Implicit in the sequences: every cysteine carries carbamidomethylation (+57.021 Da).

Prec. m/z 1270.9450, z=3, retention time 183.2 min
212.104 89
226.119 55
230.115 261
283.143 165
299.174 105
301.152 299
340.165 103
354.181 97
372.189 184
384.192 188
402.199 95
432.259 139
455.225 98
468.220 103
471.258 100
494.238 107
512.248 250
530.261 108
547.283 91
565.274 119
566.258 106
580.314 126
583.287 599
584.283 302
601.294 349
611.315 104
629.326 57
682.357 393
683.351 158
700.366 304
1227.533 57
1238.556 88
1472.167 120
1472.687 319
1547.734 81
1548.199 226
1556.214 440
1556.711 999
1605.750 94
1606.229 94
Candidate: SAAATQAVPAPNQQPEVFCN(deam)QIFINNEWHDAVSR, 0.40 or SAAATQAVPAPNQQPEVFCNQ(deam)IFINNEWHDAVSR, 0.25 or SAAATQAVPAPN(deam)QQPEVFCNQIFINNEWHDAVSR, 0.05 or SAAATQAVPAPNQ(deam)QPEVFCNQIFINNEWHDAVSR, 0.05
Too few site-determining ions to place the modification firmly.
Peak labels for the first candidate: 432.259 -> y4, 547.283 -> y5, 1227.533 -> y10, 1238.556 -> y20^2, 1472.167 -> y24^2, 1556.214 -> y26^2, 1605.750 -> y27^2, 230.115 -> b3, 301.152 -> b4, 402.199 -> b5, 530.261 -> b6, 601.294 -> b7, 700.366 -> b8, 1547.734 -> y26-NH3^2, 212.104 -> b3-H2O, 283.143 -> b4-H2O, 384.192 -> b5-H2O, 512.248 -> b6-H2O, 583.287 -> b7-H2O, 682.357 -> b8-H2O, 226.119 -> QP internal, 299.174 -> QAV internal, 372.189 -> AATQ internal, 468.220 -> PNQQ internal, 565.274 -> PNQQP internal, 1556.711 -> y26^2 13C

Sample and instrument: Derived from Homo sapiens. The sample: method: Q Exactive, LC-MS/MS. Precursors were fragmented using HCD.